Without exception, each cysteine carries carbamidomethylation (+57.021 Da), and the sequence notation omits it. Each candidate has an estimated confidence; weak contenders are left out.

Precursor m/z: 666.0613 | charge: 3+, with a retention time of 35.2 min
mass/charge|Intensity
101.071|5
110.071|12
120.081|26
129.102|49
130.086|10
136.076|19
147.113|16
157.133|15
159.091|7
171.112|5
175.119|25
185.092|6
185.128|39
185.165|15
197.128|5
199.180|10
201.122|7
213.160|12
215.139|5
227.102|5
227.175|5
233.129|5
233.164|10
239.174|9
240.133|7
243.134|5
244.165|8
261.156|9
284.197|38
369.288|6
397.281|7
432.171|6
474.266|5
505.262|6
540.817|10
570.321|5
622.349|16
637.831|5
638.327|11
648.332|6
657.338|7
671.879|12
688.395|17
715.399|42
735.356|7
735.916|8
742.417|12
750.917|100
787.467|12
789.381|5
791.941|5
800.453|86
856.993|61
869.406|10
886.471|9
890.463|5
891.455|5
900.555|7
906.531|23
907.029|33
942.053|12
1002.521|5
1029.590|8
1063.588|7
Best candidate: LAVLVASVYPRKPQAVER (prob. 99%)
PTMs: none
Theoretical neutral mass: 1995.1629 Da
Mass error: -0.4 ppm
Intensity explained: 61%
Assigned peaks: 175.12 = y1 | 474.27 = y4 | 540.82 = y9^2+ | 622.35 = y10^2+ | 671.88 = y11^2+ | 715.40 = y12^2+ | 750.92 = y13^2+ | 800.45 = y14^2+ | 856.99 = y15^2+ | 906.53 = y16^2+ | 942.05 = y17^2+ | 185.13 = b2 | 284.20 = b3 | 397.28 = b4 | 791.94 = y14-NH3^2+ | 157.13 = a2 | 369.29 = a4 | 171.11 = internal AV | 185.17 = internal VL-CO | 213.16 = internal VL | 101.07 = imm(Q) | 136.08 = imm(Y) | 907.03 = y16^2+ iso1

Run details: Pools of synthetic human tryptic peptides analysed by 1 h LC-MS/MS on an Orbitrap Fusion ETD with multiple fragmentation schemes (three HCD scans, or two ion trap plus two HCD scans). Note that fragmentation was by HCD. The peptides are synthetic standards.